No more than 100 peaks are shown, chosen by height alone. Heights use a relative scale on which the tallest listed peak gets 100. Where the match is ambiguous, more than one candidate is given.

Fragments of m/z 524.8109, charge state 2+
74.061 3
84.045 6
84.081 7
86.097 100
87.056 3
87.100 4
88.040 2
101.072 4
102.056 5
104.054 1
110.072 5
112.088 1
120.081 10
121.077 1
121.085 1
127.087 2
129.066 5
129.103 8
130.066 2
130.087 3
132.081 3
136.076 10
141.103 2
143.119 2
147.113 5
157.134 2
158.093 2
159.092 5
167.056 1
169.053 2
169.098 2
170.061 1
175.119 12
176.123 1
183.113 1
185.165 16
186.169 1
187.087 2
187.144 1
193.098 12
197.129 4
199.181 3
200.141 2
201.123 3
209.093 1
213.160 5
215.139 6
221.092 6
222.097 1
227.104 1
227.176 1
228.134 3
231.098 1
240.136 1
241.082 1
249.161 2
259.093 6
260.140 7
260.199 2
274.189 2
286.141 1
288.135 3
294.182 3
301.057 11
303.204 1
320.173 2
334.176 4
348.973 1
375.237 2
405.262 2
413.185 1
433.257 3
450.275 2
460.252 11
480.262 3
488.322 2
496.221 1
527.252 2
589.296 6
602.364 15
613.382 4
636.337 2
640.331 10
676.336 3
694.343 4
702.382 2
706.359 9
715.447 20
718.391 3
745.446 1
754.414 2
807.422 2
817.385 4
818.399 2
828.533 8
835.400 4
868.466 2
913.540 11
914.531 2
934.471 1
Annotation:
| m/z | ion |
|---|---|
| 175.12 | y1 |
| 274.19 | y2 |
| 375.24 | y3 |
| 488.32 | y4 |
| 602.36 | y5 |
| 715.45 | y6 |
| 828.53 | y7 |
| 221.09 | b2 |
| 334.18 | b3 |
| 158.09 | y1-NH3 |
| 193.10 | a2 |
| 183.11 | internal TV-H2O |
| 187.14 | internal LT-CO |
| 197.13 | internal LT-H2O |
| 199.18 | internal IL-CO |
| 200.14 | internal LN-CO |
| 201.12 | internal TV |
| 215.14 | internal LT |
| 227.18 | internal IL |
| 228.13 | internal LN |
| 74.06 | imm. T |
| 86.10 | imm. L/I |
| 87.06 | imm. N |
| 112.09 | imm. R-NH3 |
| 136.08 | imm. Y |
| 87.10 | imm. L/I 13C |
| 176.12 | y1 13C |
| 222.10 | b2 13C |
Call: GYILNLTVR, 0.99
Formula: C48H81N13O13 | Calculated monoisotopic mass: 1047.6077 Da | Share of listed intensity explained: 48% | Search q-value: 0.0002 | Stretches of unproven order: G1-Y2

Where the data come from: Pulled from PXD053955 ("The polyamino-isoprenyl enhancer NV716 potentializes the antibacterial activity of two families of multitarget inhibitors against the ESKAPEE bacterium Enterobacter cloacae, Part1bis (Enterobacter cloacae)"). The sample under study is from Enterobacter cloacae. The peptides come from proteins digested with trypsin. The measurements were made on Q Exactive Plus. Note that fragments of known charge are reported as if singly charged.